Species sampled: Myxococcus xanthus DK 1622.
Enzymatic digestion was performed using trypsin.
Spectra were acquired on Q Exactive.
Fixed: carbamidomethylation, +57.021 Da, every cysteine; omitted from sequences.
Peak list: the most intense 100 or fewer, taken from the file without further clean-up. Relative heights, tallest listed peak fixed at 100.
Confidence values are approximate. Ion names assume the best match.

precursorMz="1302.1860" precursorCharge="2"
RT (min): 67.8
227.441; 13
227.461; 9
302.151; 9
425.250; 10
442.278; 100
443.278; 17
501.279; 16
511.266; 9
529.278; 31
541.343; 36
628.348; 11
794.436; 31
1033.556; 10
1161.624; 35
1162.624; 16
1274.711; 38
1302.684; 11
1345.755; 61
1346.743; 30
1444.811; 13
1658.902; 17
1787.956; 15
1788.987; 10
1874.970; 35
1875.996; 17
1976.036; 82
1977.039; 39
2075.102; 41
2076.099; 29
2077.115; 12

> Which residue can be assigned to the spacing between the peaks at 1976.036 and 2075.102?
Spacing 99.066 -> valine (V), residue mass 99.068.

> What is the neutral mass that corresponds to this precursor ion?
2602.357 Da, found by subtracting 1.00728 from the m/z and multiplying the difference by 2.

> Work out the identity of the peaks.
y4 442.278, y5 541.343, y9 1033.556, y10 1161.624, y11 1274.711, y12 1345.755, y13 1444.811, y15 1658.902, y16 1787.956, y17 1874.970, y18 1976.036, y19 2075.102, b6 529.278, b7 628.348, y4-NH3 425.250, b6-H2O 511.266, a6 501.279, int(GPF) 302.151, y4 isotope 443.278, y10 isotope 1162.624, y18 isotope 1977.039, y19 isotope 2076.099, y19 2nd isotope 2077.115

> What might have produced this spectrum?
- GAGPFVVTSEDVVALQETYVVPGLR (very high, 99%)

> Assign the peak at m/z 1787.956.
Identity of m/z 1787.956: y16 - the last 16 residues (EDVVALQETYVVPGLR), charge 1+.